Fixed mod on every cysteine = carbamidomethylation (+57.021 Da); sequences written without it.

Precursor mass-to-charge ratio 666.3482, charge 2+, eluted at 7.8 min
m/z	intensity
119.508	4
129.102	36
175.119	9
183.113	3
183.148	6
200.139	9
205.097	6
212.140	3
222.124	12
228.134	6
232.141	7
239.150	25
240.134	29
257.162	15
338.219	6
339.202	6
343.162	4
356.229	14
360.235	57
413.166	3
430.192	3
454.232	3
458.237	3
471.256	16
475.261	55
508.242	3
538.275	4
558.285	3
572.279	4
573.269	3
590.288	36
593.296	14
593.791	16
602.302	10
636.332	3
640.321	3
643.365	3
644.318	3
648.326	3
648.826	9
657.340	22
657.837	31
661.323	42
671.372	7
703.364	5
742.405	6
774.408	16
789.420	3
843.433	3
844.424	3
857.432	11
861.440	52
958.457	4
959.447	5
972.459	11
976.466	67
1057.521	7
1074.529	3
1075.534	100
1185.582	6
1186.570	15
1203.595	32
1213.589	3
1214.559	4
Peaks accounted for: 175.119 = y1, 475.261 = y4, 590.288 = y5, 661.323 = y6, 789.420 = y7, 228.134 = b2, 343.162 = b3, 430.192 = b4, 671.372 = b6, 742.405 = b7, 857.432 = b8, 458.237 = y4-NH3, 572.279 = y5-H2O, 413.166 = b4-NH3, 200.139 = a2, 657.340 = parent-H2O++, 657.837 = parent-NH3++
Candidate: NLDSIKADVSNR
Est. probability: 0.45
Lower-ranked matches: NLDSIKAVDSNR, probability 0.30; other, probability 0.25
Precursor neutral mass: 1330.682 Da
Looks chimeric with: KQVDSLANDKGR, 2+, precursor 665.86. Ions: 232.141 = y2, 257.162 = b2, 356.229 = b3, 360.235 = y3, 471.256 = b4, 558.285 = b5

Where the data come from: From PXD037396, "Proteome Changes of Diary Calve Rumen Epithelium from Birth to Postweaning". This one is from Bos taurus. Rumen epithelium ground in liquid nitrogen, lysed in urea buffer, reduced, alkylated, acetone precipitated, trypsin digested and C18 desalted. Label-free nanoLC-MS/MS on a C18 column with a Q Exactive HF, data-dependent top-40 HCD. Experimental condition: strain: Holstein; material: rumen epithelium. Digestion enzyme: trypsin. The peptide ions were fragmented by HCD; the mass spectrometer was Q Exactive HF.